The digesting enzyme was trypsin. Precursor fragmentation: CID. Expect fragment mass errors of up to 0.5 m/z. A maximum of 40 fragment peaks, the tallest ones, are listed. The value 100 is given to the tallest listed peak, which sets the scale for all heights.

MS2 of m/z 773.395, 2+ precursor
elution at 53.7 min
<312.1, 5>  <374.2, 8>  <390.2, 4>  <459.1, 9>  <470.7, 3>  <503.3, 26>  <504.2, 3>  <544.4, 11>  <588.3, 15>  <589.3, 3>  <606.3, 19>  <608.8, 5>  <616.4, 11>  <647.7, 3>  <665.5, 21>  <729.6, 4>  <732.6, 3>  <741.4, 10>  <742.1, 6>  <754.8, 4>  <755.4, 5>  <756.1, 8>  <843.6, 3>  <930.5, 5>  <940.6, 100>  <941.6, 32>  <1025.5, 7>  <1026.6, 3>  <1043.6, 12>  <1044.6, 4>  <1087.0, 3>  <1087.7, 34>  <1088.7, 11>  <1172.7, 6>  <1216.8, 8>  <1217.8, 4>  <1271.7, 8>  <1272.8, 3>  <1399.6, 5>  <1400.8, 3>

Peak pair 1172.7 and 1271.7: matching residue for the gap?
The observed gap, 99.0, agrees with the residue mass of valine (V), 99.1.

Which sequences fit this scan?
DTLEM[Oxidation]PNLIEVQK (confidence 99%)

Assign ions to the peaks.
940.6 = y8, 1087.7 = y9, 941.6 = y8 isotope, 503.3 = y4, 665.5 = y11^2, 606.3 = b5, 588.3 = b5-H2O, 1043.6 = b9, 616.4 = y5, 1088.7 = y9 isotope, 544.4 = y9^2, 459.1 = b4, 1271.7 = b11, 1216.8 = y10, 374.2 = y3, 1025.5 = b9-H2O, 1172.7 = b10, 930.5 = b8, 608.8 = y10^2, 1399.6 = b12, 312.1 = b3-H2O, 1044.6 = b9 isotope, 729.6 = y6, 1217.8 = y10 isotope, 1400.8 = b12 isotope, 1272.8 = b11 isotope, 589.3 = b5-H2O isotope, 504.2 = y4 isotope, 843.6 = y7

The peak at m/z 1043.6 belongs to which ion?
The ion observed at m/z 1043.6 is b9. It represents the first 9 residues (DTLEMPNLI), charge 1+.

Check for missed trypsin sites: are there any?
Count: 0.

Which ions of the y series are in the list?
y3, y4, y5, y6, y7, y8, y9, y10 and y11.

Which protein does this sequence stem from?
DNA-directed RNA polymerase subunit beta (rpoB, A0A1M5ZRY5, Butyrivibrio fibrisolvens), residues 24 to 36.